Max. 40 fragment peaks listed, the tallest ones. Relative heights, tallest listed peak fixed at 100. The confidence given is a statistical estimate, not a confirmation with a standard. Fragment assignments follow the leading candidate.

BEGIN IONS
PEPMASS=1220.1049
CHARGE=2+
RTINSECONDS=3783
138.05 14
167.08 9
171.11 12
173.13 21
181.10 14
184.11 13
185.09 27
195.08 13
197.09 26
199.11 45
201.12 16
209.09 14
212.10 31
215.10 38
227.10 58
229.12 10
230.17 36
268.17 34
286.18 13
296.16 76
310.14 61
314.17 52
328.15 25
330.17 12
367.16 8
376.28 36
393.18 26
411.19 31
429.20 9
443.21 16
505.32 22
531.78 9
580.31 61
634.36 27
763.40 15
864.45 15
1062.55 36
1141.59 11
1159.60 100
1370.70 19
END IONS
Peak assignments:
- internal-TP-CO, 171.11
- internal-TV-CO, 173.13
- internal-TP-H2O, 181.10
- internal-PN-CO, 184.11
- b2-H2O, 197.09
- internal-TP, 199.11
- internal-TV, 201.12
- internal-EP-H2O, 209.09
- internal-PN, 212.10
- b2, 215.10
- internal-EP, 227.10
- internal-VE, 229.12
- intact tag, 230.17
- a3, 286.18
- b3-H2O, 296.16
- internal-PET-H2O, 310.14
- b3, 314.17
- internal-PET, 328.15
- internal-TVE, 330.17
- y1, 376.28
- internal-PETT, 429.20
- b4, 443.21
- y2, 505.32
- y3, 634.36
- y4, 763.40
- y5, 864.45
- y7, 1062.55
- y8-H2O, 1141.59
- y8, 1159.60
- y10, 1370.70
Top candidate: [Acetyl]-ATVEPETTPTPNPPTTEEEK[TMT6plex] (very strong, 99%)
Modifications: acetylation on the N-terminus and a TMT 6/10/11-plex tag on K20
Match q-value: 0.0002
Taxon: Homo sapiens
Order taken from the database: A1-T2, P5-T10, P11-N12, P14-T15

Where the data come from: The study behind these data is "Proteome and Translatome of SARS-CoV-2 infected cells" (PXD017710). This one is from Homo sapiens. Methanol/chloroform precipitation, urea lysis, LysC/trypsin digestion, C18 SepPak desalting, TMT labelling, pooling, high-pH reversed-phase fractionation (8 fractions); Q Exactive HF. Experimental condition: run type: fraction series; material: cells; fraction: 1. Cleavage enzyme: trypsin. How were the spectra acquired? On Q Exactive HF, using HCD.